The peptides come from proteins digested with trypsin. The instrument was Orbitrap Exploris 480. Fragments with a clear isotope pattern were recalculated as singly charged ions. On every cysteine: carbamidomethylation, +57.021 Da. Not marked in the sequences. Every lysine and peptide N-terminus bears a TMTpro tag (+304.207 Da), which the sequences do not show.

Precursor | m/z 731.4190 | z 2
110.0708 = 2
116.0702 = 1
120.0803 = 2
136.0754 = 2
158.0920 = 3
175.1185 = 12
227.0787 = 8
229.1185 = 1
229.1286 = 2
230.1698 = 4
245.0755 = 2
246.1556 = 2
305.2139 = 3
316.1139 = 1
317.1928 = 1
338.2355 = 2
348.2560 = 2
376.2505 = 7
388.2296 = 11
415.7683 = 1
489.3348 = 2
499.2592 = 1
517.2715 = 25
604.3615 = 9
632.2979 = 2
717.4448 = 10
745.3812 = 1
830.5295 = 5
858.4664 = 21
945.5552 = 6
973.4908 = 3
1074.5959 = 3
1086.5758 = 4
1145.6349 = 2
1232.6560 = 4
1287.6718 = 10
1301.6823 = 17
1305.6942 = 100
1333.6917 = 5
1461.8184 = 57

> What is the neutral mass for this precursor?
Applying (m/z − 1.00728) × 2 yields 1460.823 Da.

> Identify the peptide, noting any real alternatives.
{"AIDLIDEAAAR": 0.99}

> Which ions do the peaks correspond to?
175.1185 = y1; 246.1556 = y2; 317.1928 = y3; 388.2296 = y4; 517.2715 = y5; 632.2979 = y6; 745.3812 = y7; 858.4664 = y8; 973.4908 = y9; 1086.5758 = y10; 376.2505 = b1; 489.3348 = b2; 604.3615 = b3; 717.4448 = b4; 830.5295 = b5; 945.5552 = b6; 1074.5959 = b7; 1145.6349 = b8; 158.0920 = y1-NH3; 229.1286 = y2-NH3; 499.2592 = y5-H2O; 348.2560 = a1; 1461.8184 = precursor; 316.1139 = int DEA; 305.2139 = tag ion

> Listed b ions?
b1, b2, b3, b4, b5, b6, b7 and b8.

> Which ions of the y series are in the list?
y1, y2, y3, y4, y5, y6, y7, y8, y9 and y10.

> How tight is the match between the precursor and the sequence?
Theoretical m/z = 731.4153, thus error = +5.1 ppm.

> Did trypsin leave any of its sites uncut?
Missed sites: 0.